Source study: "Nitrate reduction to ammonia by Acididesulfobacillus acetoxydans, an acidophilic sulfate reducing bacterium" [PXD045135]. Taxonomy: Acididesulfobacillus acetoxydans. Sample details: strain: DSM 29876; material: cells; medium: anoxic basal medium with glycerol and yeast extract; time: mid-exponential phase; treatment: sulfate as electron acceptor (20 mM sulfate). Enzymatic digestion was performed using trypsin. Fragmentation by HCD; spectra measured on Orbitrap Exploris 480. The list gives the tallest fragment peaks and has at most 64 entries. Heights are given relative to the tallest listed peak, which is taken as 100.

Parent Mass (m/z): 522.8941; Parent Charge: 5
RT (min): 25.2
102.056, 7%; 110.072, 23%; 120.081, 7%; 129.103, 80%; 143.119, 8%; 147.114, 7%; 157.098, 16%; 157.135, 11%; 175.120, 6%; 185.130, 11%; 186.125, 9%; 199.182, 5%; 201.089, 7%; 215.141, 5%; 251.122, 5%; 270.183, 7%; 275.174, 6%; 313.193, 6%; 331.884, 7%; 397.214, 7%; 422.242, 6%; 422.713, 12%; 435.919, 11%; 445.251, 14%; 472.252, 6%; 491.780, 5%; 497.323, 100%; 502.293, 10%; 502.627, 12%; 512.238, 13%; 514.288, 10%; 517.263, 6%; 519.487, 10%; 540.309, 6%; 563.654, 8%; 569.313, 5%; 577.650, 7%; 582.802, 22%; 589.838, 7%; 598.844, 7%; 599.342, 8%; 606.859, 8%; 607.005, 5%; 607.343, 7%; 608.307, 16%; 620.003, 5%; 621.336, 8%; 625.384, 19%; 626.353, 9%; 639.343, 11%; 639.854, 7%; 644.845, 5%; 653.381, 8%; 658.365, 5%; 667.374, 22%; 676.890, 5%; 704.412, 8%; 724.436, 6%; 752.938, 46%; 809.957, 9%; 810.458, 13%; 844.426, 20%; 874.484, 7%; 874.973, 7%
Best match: GLRGGQGKVEITHILEEGKGEFAGK
Est. probability: 90%
Modified residues: none | Theoretical neutral mass: 2609.3925 Da | Matched intensity: 39% | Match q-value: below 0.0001 | Protein match: Cupin 2 conserved barrel domain protein (DEACI_2467, A0A8S0W3L0) | Organism: Acididesulfobacillus acetoxydans | Measured neutral mass: 2609.434 Da | Order taken from the database: G1-Q6, G7-E10, I11-T12, L15-E16, G18-K19, G20-E21, A23-G24
Labelled peaks:
y1-H2O: 129.10
imm(H): 110.07
y11^2: 582.80
b13^2: 667.37
y6: 608.31
b13^3: 445.25
y12^2: 639.34
prec-NH3^5: 519.49
y2-H2O: 186.13
b16^3: 563.65
a2: 143.12
b12^2 isotope: 599.34
imm(F): 120.08
y8^2: 397.21
imm(E): 102.06
b12^2: 598.84
y1: 147.11
b12-H2O^2: 589.84
y4: 422.24
y13^3: 472.25
y3: 275.17
b13-H2O^2: 658.37
b10^2: 491.78
b6: 569.31